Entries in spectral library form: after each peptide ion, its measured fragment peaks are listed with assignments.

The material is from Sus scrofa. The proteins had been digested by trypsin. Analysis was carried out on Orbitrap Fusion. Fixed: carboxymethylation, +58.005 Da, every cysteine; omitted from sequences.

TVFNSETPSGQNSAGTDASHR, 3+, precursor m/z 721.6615
171.303	33	?
173.128	264	a2
187.145	34	?
201.123	174	b2
202.904	29	?
216.133	76	?
234.145	210	?
262.119	55	?
269.907	31	?
347.229	94	?
470.246	56	y4
475.294	47	?
480.134	40	?
480.216	58	?
494.241	76	?
533.795	43	?
542.796	96	?
547.765	37	?
562.308	49	?
571.804	61	?
588.370	38	?
597.818	66	?
606.826	292	?
657.754	59	?
668.818	40	?
686.329	42	y6
692.815	330	y14^2+
702.871	107	?
711.876	999	?
712.008	70	?
743.341	263	y7
755.890	70	?
814.382	96	y8
842.875	51	y17-NH3^2+
846.479	68	?
851.387	106	y17^2+
885.414	60	?
891.405	46	?
899.891	53	y18-NH3^2+
901.421	51	y9
908.407	67	y18^2+
946.526	85	?
947.522	196	?
948.509	107	?
963.942	43	?
965.480	76	?
973.425	41	y19-NH3^2+
973.922	59	y19-NH3^2+ 13C
981.933	191	y19^2+
1015.453	75	y10
1076.519	95	?
1084.583	65	?
1094.538	159	?
1141.598	102	?
1189.603	58	?
1207.620	91	?
1212.643	80	?
1384.607	101	y14
1385.630	54	?
1387.995	42	?
Reliability: secure

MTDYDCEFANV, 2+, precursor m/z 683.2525
120.081	205	F immonium
136.075	22	Y immonium
152.071	16	?
160.079	30	?
173.459	37	?
173.485	999	?
183.149	22	?
186.087	51	?
186.124	32	?
187.108	24	?
191.117	17	?
198.076	56	?
205.100	34	a2
214.120	18	y2-H2O
215.102	97	y2-NH3
219.112	23	?
232.129	126	y2
233.095	29	b2
240.134	62	?
286.139	20	y3-NH3
291.065	38	?
303.166	28	y3
321.178	34	?
330.112	18	b3-H2O
334.140	21	?
348.123	34	b3
394.124	17	int(DYD)
399.153	19	?
406.091	26	int(DCE)
438.135	25	int(CEF)
483.190	23	?
495.176	37	int(TDYD)
503.295	35	?
553.160	26	int(DCEF)
561.307	19	?
567.315	28	?
569.159	20	int(YDCE)
574.329	17	?
606.187	17	?
608.205	19	b5-H2O
624.198	38	?
625.808	133	?
626.210	56	b5
626.311	193	?
688.371	68	?
701.315	21	?
728.887	15	?
785.237	29	?
787.231	35	b6
841.443	16	?
853.463	25	?
858.484	15	?
898.260	53	b7-H2O
916.271	154	b7
924.432	42	?
932.297	20	?
968.490	26	?
973.509	17	?
1045.331	26	b8-H2O
1063.342	63	b8
1116.377	19	b9-H2O
1153.553	40	?
1154.556	55	?
1251.620	16	?
Reliability: secure

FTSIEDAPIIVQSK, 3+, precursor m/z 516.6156
130.086	67	y1-NH3
133.085	127	?
136.075	184	?
144.101	93	?
147.112	92	y1
173.128	180	int(SI-CO)
173.459	92	?
173.496	502	?
173.506	81	?
175.118	85	?
176.106	172	?
183.148	300	int(PI-CO)
185.164	65	?
197.128	68	?
201.123	239	int(SI)
207.113	90	?
211.143	144	int(PI)
215.138	105	int(IE-CO)
221.128	201	a2
229.118	81	?
234.144	161	y2
235.117	83	?
243.133	81	int(IE)
249.123	151	b2
249.159	192	?
318.144	96	b3-H2O
344.192	93	y3-H2O
345.177	92	y3-NH3
362.203	158	y3
377.750	95	?
379.189	126	?
392.750	546	y7^2+
431.225	95	b4-H2O
433.205	88	?
445.190	65	int(SIED)
461.272	435	y4
498.222	67	?
547.234	238	?
561.829	345	?
562.242	94	?
574.356	999	y5
578.267	73	?
599.280	124	?
605.346	321	?
648.861	213	?
649.328	92	?
649.825	109	?
675.314	128	?
687.440	392	y6
691.339	82	?
693.309	188	b6
699.847	80	?
700.343	105	?
728.322	116	?
746.334	153	b7-H2O
757.370	224	?
762.416	96	?
764.347	171	b7
784.491	515	y7
804.424	134	?
855.524	68	y8
926.533	77	?
970.555	72	y9
1099.593	97	y10
Reliability: secure